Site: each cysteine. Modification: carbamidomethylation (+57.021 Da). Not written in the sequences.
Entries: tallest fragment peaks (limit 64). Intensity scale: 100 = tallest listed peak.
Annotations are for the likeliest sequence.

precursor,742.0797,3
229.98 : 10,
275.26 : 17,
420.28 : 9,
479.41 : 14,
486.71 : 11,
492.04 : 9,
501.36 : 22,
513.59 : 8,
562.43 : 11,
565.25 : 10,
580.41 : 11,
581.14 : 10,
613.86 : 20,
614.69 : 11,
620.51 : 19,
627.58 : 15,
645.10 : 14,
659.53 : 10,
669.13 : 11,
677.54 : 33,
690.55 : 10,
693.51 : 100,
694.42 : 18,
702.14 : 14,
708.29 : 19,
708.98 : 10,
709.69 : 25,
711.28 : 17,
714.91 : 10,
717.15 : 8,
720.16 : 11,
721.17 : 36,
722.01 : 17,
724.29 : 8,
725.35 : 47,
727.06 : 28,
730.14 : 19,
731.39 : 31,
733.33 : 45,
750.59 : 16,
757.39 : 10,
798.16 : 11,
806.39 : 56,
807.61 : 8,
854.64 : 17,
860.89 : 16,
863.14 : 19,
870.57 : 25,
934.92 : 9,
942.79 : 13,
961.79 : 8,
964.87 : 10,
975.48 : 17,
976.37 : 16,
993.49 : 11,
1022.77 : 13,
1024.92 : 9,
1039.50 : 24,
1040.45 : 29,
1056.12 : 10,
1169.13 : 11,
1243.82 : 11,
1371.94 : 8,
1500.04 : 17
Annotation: -
Candidates: none found

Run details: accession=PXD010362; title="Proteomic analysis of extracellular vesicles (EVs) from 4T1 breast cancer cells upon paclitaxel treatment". The sample was taken from Mus musculus. The sample: strain: 4T1; material: extracellular vesicles; treatment: paclitaxel; time: 72 h; medium: EV-depleted medium with 5% FBS. Which instrument? LTQ Orbitrap Elite. Low-resolution MS/MS; allow 0.5 m/z on fragment masses.